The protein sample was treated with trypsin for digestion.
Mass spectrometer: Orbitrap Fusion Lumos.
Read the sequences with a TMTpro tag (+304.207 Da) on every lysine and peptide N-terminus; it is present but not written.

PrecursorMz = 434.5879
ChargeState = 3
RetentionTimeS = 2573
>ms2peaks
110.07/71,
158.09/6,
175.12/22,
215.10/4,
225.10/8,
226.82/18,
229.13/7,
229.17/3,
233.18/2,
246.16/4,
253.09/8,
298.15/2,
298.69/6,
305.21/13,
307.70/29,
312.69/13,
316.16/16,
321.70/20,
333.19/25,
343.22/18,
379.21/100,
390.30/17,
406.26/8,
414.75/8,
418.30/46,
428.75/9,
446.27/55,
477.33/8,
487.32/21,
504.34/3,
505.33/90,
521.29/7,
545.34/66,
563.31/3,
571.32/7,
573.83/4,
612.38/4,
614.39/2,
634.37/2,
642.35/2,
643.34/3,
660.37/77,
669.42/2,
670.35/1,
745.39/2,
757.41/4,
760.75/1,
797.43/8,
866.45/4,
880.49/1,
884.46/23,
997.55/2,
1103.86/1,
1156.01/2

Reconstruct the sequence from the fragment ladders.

Precursor m/z = 434.5879, charge = 3+, neutral mass = 1300.742 Da.

The y-ion series, read from the C-terminus, with a start of 19.018 (water plus a proton):
y1 175.12: +156.10 = R
y2 246.16: +71.04 = A
y3 333.19: +87.03 = S
y4 446.27: +113.08 = L/I
y5 545.34: +99.07 = V
y6 660.37: +115.03 = D
y7 797.43: +137.06 = H
y8 884.46: +87.03 = S
Remainder from the last y ion to MH+: 417.29 = L/I with the terminal +304.21

b-ion series, N-terminus onward, starting at 1.007 (a proton):
b1 418.30: +417.29 = L/I with the terminal +304.21
b2 505.33: +87.03 = S
b4 757.41: +252.08 = perhaps D + H (order unknown)

Calculated mass 1300.742 Da; matched peptide ISHDVISAR. The mass differences alone cannot distinguish L from I.

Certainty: almost certain, 99%
Marked peaks:
y1: 175.12
y2: 246.16
y3: 333.19
y4: 446.27
y5: 545.34
y6: 660.37
y7: 797.43
y8: 884.46
b1: 418.30
b2: 505.33
b3^2+: 321.70
b4: 757.41
b4^2+: 379.21
b5^2+: 428.75
y1-NH3: 158.09
y2-NH3: 229.13
y3-NH3: 316.16
y6-H2O: 642.35
y6-NH3: 643.34
y8-H2O: 866.45
b2-H2O: 487.32
b3-H2O^2+: 312.69
a1: 390.30
a2: 477.33
a3: 614.39
internal DV: 215.10
internal SH: 225.10
internal HD: 253.09
H immonium: 110.07
cleaved tag: 305.21